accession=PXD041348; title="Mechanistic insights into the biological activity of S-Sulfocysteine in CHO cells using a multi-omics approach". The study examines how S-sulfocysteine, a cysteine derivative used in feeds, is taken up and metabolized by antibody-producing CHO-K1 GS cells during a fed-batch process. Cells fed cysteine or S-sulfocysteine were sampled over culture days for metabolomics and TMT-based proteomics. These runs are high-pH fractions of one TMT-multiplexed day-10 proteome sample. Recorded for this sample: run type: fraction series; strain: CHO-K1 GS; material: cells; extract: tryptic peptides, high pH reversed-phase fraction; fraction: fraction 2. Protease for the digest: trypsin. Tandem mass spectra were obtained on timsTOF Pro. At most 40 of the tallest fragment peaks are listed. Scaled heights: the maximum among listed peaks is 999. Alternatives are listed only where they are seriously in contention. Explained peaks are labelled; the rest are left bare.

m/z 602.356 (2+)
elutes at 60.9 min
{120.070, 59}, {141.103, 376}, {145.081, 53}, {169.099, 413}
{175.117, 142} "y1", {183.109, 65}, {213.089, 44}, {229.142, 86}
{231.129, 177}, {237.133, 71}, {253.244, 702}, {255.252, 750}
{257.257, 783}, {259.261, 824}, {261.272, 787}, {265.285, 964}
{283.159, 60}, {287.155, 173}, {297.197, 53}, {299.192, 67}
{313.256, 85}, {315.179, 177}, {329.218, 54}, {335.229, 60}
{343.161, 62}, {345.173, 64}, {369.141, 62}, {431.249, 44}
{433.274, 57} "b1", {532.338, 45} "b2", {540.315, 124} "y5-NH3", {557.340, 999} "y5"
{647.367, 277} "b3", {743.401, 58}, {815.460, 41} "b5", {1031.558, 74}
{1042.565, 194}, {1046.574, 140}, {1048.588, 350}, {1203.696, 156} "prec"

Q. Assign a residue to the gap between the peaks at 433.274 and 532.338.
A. The match is valine (V): gap 99.064, residue mass 99.068.

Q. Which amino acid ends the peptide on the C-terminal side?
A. Arginine, written R.

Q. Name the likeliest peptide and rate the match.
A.
#1 (tmtpro)-QVDPAITR 0.99

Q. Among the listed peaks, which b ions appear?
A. b1, b2, b3 and b5.

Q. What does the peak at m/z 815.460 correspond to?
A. Peak at m/z 815.460, assigned b5: the first 5 residues (QVDPA), charge 1+.

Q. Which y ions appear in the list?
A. y1 and y5.